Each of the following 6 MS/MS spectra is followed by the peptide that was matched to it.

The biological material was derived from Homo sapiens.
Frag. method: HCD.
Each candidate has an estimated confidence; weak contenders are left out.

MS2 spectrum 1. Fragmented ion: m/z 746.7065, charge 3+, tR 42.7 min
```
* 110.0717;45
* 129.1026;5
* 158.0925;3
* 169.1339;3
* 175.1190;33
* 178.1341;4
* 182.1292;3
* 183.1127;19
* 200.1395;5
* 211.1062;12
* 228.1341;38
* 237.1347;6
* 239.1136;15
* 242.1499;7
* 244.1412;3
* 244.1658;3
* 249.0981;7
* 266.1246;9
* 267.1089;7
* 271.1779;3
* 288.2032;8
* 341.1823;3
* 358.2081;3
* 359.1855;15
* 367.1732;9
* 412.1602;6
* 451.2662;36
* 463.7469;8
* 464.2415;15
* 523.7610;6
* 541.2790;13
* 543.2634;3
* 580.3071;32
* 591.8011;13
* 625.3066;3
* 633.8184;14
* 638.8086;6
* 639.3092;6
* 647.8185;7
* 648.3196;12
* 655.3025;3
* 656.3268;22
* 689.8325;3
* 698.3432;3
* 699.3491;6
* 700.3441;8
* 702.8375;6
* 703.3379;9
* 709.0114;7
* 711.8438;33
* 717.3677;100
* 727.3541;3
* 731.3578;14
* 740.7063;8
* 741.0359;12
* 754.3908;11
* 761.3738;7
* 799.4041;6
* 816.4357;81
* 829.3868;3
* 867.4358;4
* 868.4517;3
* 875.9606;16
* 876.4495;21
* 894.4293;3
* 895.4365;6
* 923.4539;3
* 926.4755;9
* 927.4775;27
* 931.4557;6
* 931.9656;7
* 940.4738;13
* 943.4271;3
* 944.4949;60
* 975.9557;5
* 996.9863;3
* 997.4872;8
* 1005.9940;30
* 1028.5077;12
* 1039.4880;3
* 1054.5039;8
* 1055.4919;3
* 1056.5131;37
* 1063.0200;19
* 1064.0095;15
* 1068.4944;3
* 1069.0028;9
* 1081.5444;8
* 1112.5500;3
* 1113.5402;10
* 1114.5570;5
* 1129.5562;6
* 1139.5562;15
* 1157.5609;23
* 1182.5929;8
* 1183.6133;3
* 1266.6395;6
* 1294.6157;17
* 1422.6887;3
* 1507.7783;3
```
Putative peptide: LNMESRPVETHQVHEYLR 99%
Calculated monoisotopic mass: 2237.1011 Da
Protein match: Serine/threonine-protein phosphatase 2A 55 kDa regulatory subunit B delta isoform (PPP2R2D, Q66LE6)
Peak assignments:
imm(H)	110.0717
y1-NH3	158.0925
y1	175.1190
a2	200.1395
b2-NH3	211.1062
b2	228.1341
internal VH	237.1347
internal TH	239.1136
internal SR	244.1412
internal HE-H2O	249.0981
internal HQ	266.1246
internal HE	267.1089
y2-NH3	271.1779
y2	288.2032
y5^2	359.1855
internal THQ	367.1732
y3	451.2662
y7-H2O^2	463.7469
b8^2	464.2415
y8^2	541.2790
y4	580.3071
y9^2	591.8011
b11-H2O^2	638.8086
b11-NH3^2	639.3092
b11^2	647.8185
y10^2	656.3268
y5-H2O	699.3491
y5-NH3	700.3441
b12-H2O^2	702.8375
b12-NH3^2	703.3379
y17^3	709.0114
b12^2	711.8438
y5	717.3677
b6	731.3578
prec-H2O^3	740.7063
prec-NH3^3	741.0359
y12^2	754.3908
b13^2	761.3738
y6-NH3	799.4041
y6	816.4357
y14-NH3^2	867.4358
y14^2	875.9606
b15^2	894.4293
y7-H2O	926.4755
b8	927.4775
y15-H2O^2	931.4557
y15-NH3^2	931.9656
y15^2	940.4738
y7	944.4949
b16^2	975.9557
y16-H2O^2	996.9863
y16-NH3^2	997.4872
y16^2	1005.9940
b9-NH3	1039.4880
y17-NH3^2	1054.5039
b9	1056.5131
y17^2	1063.0200
y8	1081.5444
b10-H2O	1139.5562
b10	1157.5609
y9	1182.5929
b11	1294.6157
b12	1422.6887
y12	1507.7783

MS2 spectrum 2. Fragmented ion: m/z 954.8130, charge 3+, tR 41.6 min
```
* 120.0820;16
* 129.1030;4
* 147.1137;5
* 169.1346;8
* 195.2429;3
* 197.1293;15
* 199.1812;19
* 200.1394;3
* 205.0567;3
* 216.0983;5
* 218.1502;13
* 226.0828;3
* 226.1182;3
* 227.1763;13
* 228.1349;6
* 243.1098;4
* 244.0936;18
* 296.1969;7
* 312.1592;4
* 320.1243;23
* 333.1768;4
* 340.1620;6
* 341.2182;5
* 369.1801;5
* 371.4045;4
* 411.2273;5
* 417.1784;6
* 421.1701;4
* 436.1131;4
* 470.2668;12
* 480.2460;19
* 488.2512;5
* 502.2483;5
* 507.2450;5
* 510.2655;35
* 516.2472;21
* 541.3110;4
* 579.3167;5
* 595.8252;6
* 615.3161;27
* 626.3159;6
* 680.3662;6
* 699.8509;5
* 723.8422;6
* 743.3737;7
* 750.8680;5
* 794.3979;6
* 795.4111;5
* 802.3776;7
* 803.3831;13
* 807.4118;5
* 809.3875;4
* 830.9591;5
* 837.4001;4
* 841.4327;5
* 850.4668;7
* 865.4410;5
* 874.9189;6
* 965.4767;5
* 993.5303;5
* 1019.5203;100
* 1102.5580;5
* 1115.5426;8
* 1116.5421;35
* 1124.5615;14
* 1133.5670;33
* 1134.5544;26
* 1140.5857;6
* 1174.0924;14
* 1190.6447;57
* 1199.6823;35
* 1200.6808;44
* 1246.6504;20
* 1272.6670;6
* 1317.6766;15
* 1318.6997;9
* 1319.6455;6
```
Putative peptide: DTERLIGDAAKNQVAM[+15.9949]NPQNTVFDAK 90%
Calculated monoisotopic mass: 2861.3978 Da
Protein match: Heat shock 70 kDa protein 1-like (HSPA1L, P34931)
Peak assignments:
imm(F)	120.0820
y1-H2O	129.1030
y1	147.1137
y2-H2O	200.1394
y2	218.1502
internal GDA	244.0936
y3	333.1768
internal NPQ	340.1620
y4	480.2460
y9^2	510.2655
y5	579.3167
b5	615.3161
y6	680.3662
y7	794.3979
b16^2	865.4410
y9	1019.5203
y10-H2O	1115.5426
y10-NH3	1116.5421
y21^2	1124.5615
y10	1133.5670

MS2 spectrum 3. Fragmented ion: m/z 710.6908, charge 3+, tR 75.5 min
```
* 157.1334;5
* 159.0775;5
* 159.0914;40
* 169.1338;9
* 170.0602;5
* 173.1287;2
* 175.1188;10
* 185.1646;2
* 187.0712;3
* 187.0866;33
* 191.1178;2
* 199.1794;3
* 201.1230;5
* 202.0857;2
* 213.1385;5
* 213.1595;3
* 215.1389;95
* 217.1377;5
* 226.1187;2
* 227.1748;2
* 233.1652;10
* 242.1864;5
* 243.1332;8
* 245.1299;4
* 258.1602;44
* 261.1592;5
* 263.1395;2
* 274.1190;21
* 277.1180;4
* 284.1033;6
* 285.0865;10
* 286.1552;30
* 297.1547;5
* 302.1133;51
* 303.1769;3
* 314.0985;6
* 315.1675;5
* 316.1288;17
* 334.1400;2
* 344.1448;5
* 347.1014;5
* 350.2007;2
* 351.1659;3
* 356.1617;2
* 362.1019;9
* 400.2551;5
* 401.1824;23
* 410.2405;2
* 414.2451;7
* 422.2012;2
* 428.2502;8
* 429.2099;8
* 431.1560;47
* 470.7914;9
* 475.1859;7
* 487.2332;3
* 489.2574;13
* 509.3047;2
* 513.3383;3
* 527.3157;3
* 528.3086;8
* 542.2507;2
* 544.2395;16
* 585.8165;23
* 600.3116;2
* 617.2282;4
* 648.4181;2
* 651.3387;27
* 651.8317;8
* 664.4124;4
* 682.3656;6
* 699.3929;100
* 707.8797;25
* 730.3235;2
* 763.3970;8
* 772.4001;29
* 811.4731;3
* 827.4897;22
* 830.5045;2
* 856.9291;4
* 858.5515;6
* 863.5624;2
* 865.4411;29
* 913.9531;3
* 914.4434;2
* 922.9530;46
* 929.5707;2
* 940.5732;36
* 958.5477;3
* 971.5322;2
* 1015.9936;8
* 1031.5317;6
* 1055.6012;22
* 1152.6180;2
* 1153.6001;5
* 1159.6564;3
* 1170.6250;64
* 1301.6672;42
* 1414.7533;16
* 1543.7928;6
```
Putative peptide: VWDWELMN[+0.9840]DIKPIWQR 99%
Calculated monoisotopic mass: 2129.0404 Da
Protein match: Endoplasmin (HSP90B1, P14625)
Peak assignments:
imm(W)	159.0914
y1	175.1188
internal EL-CO	215.1389
internal IK	242.1864
internal EL	243.1332
y3^2	245.1299
a2	258.1602
internal WD-CO	274.1190
b2	286.1552
internal WD	302.1133
y2	303.1769
internal WE	316.1288
internal N[+0.9840]DI	344.1448
y5^2	350.2007
internal MN[+0.9840]D	362.1019
b3	401.1824
y6^2	414.2451
internal DWE	431.1560
y7^2	470.7914
internal LMN[+0.9840]D	475.1859
y3	489.2574
y8^2	528.3086
internal DWEL	544.2395
y9^2	585.8165
y10^2	651.3387
y5-NH3	682.3656
y5	699.3929
y11^2	707.8797
y12-H2O^2	763.3970
y12^2	772.4001
y6	827.4897
y13-NH3^2	856.9291
y13^2	865.4411
y14-H2O^2	913.9531
b14^2	914.4434
y14^2	922.9530
y7	940.5732
y15^2	1015.9936
y8	1055.6012
y9-H2O	1152.6180
y9-NH3	1153.6001
y9	1170.6250
y10	1301.6672
y11	1414.7533
y12	1543.7928

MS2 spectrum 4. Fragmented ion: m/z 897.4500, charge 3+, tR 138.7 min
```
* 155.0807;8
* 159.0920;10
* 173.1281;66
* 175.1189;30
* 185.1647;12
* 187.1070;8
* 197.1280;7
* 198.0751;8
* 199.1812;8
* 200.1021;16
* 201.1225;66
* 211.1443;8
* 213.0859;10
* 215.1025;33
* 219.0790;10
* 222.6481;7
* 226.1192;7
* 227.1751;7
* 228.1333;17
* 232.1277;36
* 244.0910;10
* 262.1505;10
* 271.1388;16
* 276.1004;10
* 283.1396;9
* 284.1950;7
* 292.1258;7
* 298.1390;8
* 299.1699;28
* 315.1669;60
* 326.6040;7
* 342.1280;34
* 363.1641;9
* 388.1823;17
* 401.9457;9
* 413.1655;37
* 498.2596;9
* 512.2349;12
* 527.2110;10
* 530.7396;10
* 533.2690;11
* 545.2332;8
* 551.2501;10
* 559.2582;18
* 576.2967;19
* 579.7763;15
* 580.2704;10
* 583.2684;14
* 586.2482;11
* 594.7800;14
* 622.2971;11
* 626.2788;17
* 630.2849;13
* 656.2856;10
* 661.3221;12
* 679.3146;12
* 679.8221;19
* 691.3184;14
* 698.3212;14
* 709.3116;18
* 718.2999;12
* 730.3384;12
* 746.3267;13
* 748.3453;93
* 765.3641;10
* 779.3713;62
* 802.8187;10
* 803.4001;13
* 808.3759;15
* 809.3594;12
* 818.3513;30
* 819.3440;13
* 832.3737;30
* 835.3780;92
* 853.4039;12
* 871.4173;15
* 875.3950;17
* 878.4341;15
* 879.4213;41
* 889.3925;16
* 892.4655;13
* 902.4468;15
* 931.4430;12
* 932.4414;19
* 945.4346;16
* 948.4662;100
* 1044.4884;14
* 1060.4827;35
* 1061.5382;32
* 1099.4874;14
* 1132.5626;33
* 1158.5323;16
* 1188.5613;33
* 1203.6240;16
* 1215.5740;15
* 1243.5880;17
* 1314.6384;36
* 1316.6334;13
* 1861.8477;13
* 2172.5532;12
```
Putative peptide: SINPDEAVAYGAAVQAAILSGDKSENV at M+1 90%
Calculated monoisotopic mass: 2688.3243 Da
Protein match: Heat shock cognate 71 kDa protein (HSPA8, P11142)
Peak assignments:
a2	173.1281
internal IL-CO	199.1812
internal QA	200.1021
b2	201.1225
internal PD	213.0859
y2-NH3	215.1025
internal IL	227.1751
internal IN	228.1333
y2	232.1277
internal EN	244.0910
internal QAA	271.1388
internal AYG	292.1258
b3-NH3	298.1390
internal AVQ	299.1699
b3	315.1669
internal PDE	342.1280
internal AYGA	363.1641
internal SGDK	388.1823
internal PDEA	413.1655
internal PDEAV	512.2349
y5	576.2967
internal PDEAVA	583.2684
b6	656.2856
y6	691.3184
b7-H2O	709.3116
y7-H2O	730.3384
y7	748.3453
b8-H2O	808.3759
b8-NH3	809.3594
y8-NH3	818.3513
y8	835.3780
b9-H2O	879.4213
y9-NH3	931.4430
y9-NH3 iso1	932.4414
y9	948.4662
b10	1060.4827
y10	1061.5382
b11-H2O	1099.4874
y11	1132.5626
b12	1188.5613
y12	1203.6240
y13-NH3	1314.6384

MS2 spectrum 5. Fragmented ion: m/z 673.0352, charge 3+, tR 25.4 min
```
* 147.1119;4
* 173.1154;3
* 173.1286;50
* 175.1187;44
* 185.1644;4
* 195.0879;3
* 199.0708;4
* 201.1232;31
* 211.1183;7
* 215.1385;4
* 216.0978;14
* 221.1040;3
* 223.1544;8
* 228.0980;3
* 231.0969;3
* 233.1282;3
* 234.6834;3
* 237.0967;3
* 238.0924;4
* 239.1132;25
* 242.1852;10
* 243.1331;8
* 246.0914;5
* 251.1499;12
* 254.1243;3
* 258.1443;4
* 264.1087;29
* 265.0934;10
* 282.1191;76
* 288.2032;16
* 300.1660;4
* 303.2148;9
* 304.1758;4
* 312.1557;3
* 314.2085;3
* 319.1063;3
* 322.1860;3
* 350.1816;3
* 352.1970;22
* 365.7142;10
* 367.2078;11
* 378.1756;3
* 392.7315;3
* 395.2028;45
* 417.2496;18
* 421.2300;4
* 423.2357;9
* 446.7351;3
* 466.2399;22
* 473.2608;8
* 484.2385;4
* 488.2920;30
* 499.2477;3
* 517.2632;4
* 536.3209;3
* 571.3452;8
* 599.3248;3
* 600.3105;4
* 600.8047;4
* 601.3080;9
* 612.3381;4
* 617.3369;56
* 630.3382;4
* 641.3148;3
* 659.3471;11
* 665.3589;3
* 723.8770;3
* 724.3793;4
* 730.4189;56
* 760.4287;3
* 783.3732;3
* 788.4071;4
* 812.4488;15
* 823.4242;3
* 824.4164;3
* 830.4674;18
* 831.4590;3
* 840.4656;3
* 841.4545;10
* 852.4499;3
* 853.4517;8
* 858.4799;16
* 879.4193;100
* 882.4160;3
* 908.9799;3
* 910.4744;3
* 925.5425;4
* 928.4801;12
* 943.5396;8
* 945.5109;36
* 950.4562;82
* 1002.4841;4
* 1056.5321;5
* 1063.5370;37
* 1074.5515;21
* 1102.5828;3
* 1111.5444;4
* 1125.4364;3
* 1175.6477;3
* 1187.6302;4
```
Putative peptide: SLLKETGTLESQLEANKR 99%
Calculated monoisotopic mass: 2016.0851 Da
Protein match: Spectrin alpha chain, erythrocytic 1 (SPTA1, P02549)
Peak assignments:
a2	173.1286
y1	175.1187
b2	201.1232
internal TL	215.1385
internal SQ	216.0978
internal ET	231.0969
internal LK	242.1852
internal LE	243.1331
internal KE	258.1443
y5-H2O^2	300.1660
y2	303.2148
b3	314.2085
y6^2	365.7142
y3	417.2496
y7-NH3^2	421.2300
y8^2	473.2608
y4	488.2920
b5	571.3452
y5-H2O	599.3248
y5-NH3	600.3105
y5	617.3369
y13^2	723.8770
y13^2 iso1	724.3793
y6	730.4189
y14^2	788.4071
b8-H2O	812.4488
b8	830.4674
y7-H2O	840.4656
y7-NH3	841.4545
y15^2	852.4499
y7	858.4799
y16^2	908.9799
b9-H2O	925.5425
y8-NH3	928.4801
b9	943.5396
y8	945.5109
y9-H2O	1056.5321
y9	1074.5515
y10	1187.6302

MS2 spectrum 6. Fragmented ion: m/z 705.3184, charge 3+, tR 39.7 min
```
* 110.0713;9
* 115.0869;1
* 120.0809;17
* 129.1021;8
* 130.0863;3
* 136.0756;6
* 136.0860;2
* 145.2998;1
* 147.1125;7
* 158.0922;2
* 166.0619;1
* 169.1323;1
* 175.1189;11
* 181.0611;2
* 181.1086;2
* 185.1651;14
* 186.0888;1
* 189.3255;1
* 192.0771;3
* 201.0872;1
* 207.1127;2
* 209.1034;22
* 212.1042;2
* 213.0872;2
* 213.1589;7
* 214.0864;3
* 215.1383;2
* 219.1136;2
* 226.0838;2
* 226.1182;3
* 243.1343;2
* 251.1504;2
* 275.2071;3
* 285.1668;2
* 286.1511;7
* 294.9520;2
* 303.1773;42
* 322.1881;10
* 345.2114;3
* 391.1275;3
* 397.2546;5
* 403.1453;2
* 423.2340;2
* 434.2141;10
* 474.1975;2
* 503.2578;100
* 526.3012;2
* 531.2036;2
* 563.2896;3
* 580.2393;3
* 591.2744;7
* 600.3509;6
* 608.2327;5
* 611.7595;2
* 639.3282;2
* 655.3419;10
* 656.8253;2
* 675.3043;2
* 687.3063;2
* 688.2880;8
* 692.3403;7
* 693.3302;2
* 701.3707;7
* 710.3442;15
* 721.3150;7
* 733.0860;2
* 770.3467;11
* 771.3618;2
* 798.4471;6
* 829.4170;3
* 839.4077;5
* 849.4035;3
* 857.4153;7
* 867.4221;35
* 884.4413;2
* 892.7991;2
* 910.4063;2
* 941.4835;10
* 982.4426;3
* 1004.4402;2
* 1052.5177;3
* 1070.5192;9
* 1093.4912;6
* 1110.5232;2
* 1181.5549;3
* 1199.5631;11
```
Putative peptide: AHLTGTEFM[+15.9949]QDPDEEHLK 99%
Calculated monoisotopic mass: 2112.9422 Da
Protein match: PDZ and LIM domain protein 7 (PDLIM7, Q9NR12)
Peak assignments:
imm(H)	110.0713
imm(F)	120.0809
y1-H2O	129.1021
y1-NH3	130.0863
y1	147.1125
a2	181.1086
b2	209.1034
b3	322.1881
internal M[+15.9949]QD	391.1275
y3	397.2546
b4	423.2340
y7^2	434.2141
y4	526.3012
b6-H2O	563.2896
internal PDEEH	608.2327
y5	655.3419
b7-H2O	692.3403
b7	710.3442
b13-H2O^2	721.3150
a8	829.4170
b8-H2O	839.4077
y7-H2O	849.4035
b8	857.4153
y7	867.4221
y8	982.4426
b9	1004.4402
y9-NH3	1093.4912
y9	1110.5232